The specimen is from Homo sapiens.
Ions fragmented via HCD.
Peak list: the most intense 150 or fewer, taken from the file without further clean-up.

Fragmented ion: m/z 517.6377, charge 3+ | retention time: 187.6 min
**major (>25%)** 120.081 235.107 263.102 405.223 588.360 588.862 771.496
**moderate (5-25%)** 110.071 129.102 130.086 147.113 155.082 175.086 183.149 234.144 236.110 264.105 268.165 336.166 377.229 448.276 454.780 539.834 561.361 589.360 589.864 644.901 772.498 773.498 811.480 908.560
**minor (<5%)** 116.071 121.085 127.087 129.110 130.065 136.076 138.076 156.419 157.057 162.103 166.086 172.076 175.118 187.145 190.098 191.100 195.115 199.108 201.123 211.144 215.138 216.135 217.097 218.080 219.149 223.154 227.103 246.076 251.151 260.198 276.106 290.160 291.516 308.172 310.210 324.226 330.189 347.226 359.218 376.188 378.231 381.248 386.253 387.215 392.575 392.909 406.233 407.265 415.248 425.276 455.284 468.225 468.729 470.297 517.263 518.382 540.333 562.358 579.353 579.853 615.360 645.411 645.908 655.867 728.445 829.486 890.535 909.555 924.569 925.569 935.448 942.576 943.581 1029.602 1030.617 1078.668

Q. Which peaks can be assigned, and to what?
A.
* 147.113 = y1+
* 234.144 = y2+
* 347.226 = y3+
* 448.276 = y4+
* 561.361 = y5+
* 771.496 = y7+
* 386.253 = y7++
* 908.560 = y8+
* 454.780 = y8++
* 1078.668 = y10+
* 539.834 = y10++
* 588.360 = y11++
* 392.575 = y11+++
* 644.901 = y12++
* 263.102 = b2+
* 376.188 = b3+
* 129.102 = y1-H2O+
* 130.086 = y1-NH3+
* 216.135 = y2-H2O+
* 890.535 = y8-H2O+
* 579.353 = y11-H2O++
* 235.107 = a2+
* 127.087 = internal PG-CO
* 155.082 = internal PG
* 183.149 = internal IP-CO
* 187.145 = internal LT-CO
* 201.123 = internal LS
* 211.144 = internal IP
* 215.138 = internal LT
* 223.154 = internal LH-CO
* 251.151 = internal LH
* 268.165 = internal IPG
* 308.172 = internal GLH
* 324.226 = internal PIL
* 381.248 = internal IPGL
* 405.223 = internal PGLH
* 425.276 = internal PILT
* 615.360 = internal PGLHPI
* 110.071 = immonium H
* 120.081 = immonium F
* 121.085 = immonium F iso1
* 236.110 = a2+ iso1
* 264.105 = b2+ iso1
* 455.284 = y8++ iso1
* 540.333 = y10++ iso1
* 579.853 = y11-H2O++ iso1
* 588.862 = y11++ iso1
* 589.360 = y11++ iso2
* 589.864 = y11++ iso3
* 772.498 = y7+ iso1
* 773.498 = y7+ iso2

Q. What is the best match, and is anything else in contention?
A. DFIPGLHPILTLSK
How sure: firm